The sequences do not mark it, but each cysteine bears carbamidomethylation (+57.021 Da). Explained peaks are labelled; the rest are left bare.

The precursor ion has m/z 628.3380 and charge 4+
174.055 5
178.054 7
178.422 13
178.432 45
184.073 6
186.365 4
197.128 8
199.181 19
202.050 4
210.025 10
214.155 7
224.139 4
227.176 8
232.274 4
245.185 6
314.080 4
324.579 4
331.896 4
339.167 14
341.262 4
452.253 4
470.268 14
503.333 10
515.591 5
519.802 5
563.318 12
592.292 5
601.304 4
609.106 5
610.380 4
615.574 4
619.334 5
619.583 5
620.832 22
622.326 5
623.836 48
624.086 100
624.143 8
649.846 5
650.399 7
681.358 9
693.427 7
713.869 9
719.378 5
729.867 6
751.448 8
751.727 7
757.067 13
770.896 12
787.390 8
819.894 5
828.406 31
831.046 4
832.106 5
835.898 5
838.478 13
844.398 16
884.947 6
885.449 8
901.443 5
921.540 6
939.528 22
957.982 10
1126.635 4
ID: unknown
Measured neutral mass: 2509.323 Da

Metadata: The sample was taken from Homo sapiens. Sample details: material: synovial fluid, immunoprecipitated; clinical group: rheumatoid arthritis. enzyme=trypsin. The mass spectrometer used was Orbitrap Fusion Lumos, with HCD as the fragmentation method.